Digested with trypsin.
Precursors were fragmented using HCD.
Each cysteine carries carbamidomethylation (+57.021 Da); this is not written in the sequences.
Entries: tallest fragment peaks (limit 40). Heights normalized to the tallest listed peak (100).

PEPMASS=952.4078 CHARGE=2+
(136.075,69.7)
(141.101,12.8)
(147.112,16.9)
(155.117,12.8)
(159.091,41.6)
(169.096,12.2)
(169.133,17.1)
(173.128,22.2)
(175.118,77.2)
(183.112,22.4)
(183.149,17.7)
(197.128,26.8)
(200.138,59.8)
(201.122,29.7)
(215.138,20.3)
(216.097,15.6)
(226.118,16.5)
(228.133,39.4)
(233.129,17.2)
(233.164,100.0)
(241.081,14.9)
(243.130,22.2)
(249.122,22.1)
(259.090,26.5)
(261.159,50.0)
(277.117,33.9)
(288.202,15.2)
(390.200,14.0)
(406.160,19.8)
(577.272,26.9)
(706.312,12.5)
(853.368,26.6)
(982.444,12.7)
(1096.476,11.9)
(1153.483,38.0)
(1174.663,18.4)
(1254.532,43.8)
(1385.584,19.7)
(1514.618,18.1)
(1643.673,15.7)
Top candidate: LFEEMTGNEFESWER 0.99
Error: -4.4 ppm; Bonds covered: 11 of 14; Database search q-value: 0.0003; Observed mass: 1902.801 Da; Order not shown by the fragments: L1-F2, S12-E14
Annotated peaks:
(136.075,69.7) "unknown"
(141.101,12.8) "unknown"
(147.112,16.9) "unknown"
(155.117,12.8) "unknown"
(159.091,41.6) "imm. W"
(169.096,12.2) "unknown"
(169.133,17.1) "unknown"
(173.128,22.2) "unknown"
(175.118,77.2) "y1"
(183.112,22.4) "unknown"
(183.149,17.7) "unknown"
(197.128,26.8) "unknown"
(200.138,59.8) "unknown"
(201.122,29.7) "unknown"
(215.138,20.3) "unknown"
(216.097,15.6) "unknown"
(226.118,16.5) "unknown"
(228.133,39.4) "unknown"
(233.129,17.2) "unknown"
(233.164,100.0) "a2"
(241.081,14.9) "int(EE-H2O)"
(243.130,22.2) "unknown"
(249.122,22.1) "int(FE-CO)"
(259.090,26.5) "int(EE)"
(261.159,50.0) "b2"
(277.117,33.9) "int(FE)"
(288.202,15.2) "unknown"
(390.200,14.0) "b3"
(406.160,19.8) "int(FEE)"
(577.272,26.9) "y4"
(706.312,12.5) "y5"
(853.368,26.6) "y6"
(982.444,12.7) "y7"
(1096.476,11.9) "y8"
(1153.483,38.0) "y9"
(1174.663,18.4) "unknown"
(1254.532,43.8) "y10"
(1385.584,19.7) "y11"
(1514.618,18.1) "y12"
(1643.673,15.7) "y13"